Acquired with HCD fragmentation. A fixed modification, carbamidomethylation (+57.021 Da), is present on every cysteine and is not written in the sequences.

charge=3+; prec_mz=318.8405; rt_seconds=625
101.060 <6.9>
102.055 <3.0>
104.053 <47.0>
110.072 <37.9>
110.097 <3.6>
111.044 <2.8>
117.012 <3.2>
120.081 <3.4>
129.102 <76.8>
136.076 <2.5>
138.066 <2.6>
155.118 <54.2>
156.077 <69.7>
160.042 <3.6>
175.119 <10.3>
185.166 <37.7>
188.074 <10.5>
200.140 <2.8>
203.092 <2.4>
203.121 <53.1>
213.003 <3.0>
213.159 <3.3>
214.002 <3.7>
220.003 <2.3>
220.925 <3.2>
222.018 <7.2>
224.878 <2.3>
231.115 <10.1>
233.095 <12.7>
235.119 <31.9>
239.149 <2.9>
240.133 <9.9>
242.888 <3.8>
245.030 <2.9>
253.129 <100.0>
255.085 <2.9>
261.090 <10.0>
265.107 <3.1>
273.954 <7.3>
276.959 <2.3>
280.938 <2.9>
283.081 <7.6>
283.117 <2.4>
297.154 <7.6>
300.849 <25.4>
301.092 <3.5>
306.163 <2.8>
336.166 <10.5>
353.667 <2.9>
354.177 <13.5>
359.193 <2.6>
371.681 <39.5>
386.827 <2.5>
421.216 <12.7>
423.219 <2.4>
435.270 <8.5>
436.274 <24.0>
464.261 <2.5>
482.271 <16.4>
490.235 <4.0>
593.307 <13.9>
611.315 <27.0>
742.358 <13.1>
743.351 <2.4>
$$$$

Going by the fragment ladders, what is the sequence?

With m/z 318.8405 and charge 3+, the precursor has a neutral mass of 953.500 Da.

y-ion ladder, read starting at the C-terminus, from H2O plus a proton (19.018):
y1 156.077: +137.059 = H
y2 253.129: +97.052 = P
y3 354.177: +101.048 = T
y4 482.271: +128.094 = K
y5 611.315: +129.044 = E
y6 742.358: +131.043 = M
The gap from the last y ion to the whole peptide (MH+) is 212.15, which corresponds to a gap that could be L/I + V

Combined: <gap 212.15>MEKTPH. These steps give only the mass of each gap.

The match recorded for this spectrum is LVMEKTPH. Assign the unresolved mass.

LV accounts for the 212.15 gap (calc. 212.152).
Total: 953.500 Da calculated, 953.500 Da from the precursor.

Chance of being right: 0.99
Peaks accounted for: 253.129 (y(2)), 156.077 (y(1)), 203.121 (internal VM-CO), 104.053 (immonium M), 371.681 (y(6)++), 110.072 (immonium H), 185.166 (a(2)), 235.119 (y(2)-H2O), 611.315 (y(5)), 482.271 (y(4)), 593.307 (y(5)-H2O), 354.177 (y(3)), 742.358 (y(6)), 233.095 (internal ME-CO), 421.216 (y(7)++), 336.166 (y(3)-H2O), 231.115 (internal VM), 261.090 (internal ME), 297.154 (y(5)-H2O++), 490.235 (internal MEKT), 213.159 (b(2)), 102.055 (immonium E), 306.163 (y(5)++), 359.193 (internal EKT), 138.066 (y(1)-H2O), 464.261 (y(4)-H2O)